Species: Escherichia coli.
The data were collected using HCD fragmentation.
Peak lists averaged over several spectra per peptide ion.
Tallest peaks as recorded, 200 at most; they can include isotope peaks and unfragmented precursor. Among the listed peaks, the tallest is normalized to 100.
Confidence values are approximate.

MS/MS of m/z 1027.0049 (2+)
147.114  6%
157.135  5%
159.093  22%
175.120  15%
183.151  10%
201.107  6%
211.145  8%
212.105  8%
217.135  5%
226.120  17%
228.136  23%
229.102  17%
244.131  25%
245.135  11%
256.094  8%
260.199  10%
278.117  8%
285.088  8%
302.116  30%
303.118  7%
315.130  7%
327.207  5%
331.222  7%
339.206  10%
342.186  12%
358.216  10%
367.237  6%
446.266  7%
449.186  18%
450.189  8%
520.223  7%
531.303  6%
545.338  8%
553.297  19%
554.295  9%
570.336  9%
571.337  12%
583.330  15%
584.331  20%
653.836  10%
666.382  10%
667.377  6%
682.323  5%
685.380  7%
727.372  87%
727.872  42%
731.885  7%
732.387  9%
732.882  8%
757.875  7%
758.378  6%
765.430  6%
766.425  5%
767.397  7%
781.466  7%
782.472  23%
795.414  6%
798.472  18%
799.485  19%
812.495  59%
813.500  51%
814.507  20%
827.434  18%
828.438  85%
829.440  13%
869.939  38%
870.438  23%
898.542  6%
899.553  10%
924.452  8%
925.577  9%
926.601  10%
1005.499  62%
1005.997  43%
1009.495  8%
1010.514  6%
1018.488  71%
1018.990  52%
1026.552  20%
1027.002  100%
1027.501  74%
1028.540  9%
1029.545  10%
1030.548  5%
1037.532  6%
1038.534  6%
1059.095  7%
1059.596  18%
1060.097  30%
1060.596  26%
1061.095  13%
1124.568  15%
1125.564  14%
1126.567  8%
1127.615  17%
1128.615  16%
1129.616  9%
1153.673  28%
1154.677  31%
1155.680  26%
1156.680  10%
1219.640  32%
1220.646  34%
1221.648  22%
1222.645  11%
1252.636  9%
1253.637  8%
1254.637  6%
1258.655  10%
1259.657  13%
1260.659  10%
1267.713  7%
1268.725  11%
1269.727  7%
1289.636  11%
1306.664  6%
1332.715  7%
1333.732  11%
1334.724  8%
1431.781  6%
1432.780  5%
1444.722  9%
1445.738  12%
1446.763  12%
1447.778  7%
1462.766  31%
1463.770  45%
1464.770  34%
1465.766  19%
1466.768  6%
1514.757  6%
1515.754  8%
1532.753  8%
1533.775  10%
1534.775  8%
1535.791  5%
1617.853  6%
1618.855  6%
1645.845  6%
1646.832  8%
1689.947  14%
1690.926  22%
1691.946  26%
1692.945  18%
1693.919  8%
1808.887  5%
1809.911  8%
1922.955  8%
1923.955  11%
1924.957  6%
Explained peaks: 159.093 immonium W, 175.120 y1, 520.223 b3, 682.323 y6, 731.885 y13++, 732.387 y13++ iso1, 732.882 y13++ iso2, 767.397 y14++, 795.414 y7, 924.452 y8, 1018.488 p-NH3++, 1018.990 p-NH3++ iso1, 1027.002 p++, 1027.501 p++ iso1, 1037.532 y9, 1038.534 y9 iso1, 1124.568 y10, 1125.564 y10 iso1, 1126.567 y10 iso2, 1252.636 y11, 1253.637 y11 iso1, 1254.637 y11 iso2, 1445.738 y13-NH3, 1446.763 y13-NH3 iso1, 1447.778 y13-NH3 iso2, 1462.766 y13, 1463.770 y13 iso1, 1464.770 y13 iso2, 1465.766 y13 iso3
Best candidate: [+71.0371]-WDFAPLQSLELEAGYSR (99%)
Intensity explained: 26% | From protein: Ferrienterobactin receptor (fepA, P05825) | Position in protein: 261-277 | Protein's organism: Escherichia coli | Residues the ladder does not order: W1-F3, P5-L6, E12-S16